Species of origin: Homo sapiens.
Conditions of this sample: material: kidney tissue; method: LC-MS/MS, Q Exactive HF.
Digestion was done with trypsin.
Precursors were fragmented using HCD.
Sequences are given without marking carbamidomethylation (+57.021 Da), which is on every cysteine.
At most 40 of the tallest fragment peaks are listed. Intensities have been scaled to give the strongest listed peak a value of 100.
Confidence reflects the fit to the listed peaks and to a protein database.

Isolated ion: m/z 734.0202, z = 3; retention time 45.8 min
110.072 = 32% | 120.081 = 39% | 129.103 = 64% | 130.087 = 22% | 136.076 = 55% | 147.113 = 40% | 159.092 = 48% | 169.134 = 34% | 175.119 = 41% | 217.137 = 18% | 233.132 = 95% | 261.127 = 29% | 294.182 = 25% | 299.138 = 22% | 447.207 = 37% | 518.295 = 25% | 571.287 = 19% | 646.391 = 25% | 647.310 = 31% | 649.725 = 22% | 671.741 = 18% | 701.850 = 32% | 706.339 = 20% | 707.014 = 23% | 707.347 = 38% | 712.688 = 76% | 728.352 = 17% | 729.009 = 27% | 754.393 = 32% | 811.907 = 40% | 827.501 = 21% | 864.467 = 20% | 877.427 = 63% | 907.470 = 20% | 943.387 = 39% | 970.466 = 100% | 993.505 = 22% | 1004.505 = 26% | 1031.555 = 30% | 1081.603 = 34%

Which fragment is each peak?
{"175.119": "y1", "518.295": "y4", "646.391": "y5", "864.467": "y7", "993.505": "y8", "754.393": "y12++", "811.907": "y13++", "877.427": "y14++", "970.466": "y15++", "647.310": "y15+++", "261.127": "b2", "447.207": "b3", "233.132": "a2", "712.688": "parent-CH4SO+++", "728.352": "parent-NH3+++", "159.092": "W immonium"}

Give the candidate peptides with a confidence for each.
1. M(+15.99)LWMDKEKEESMKETLR (confidence 0.99)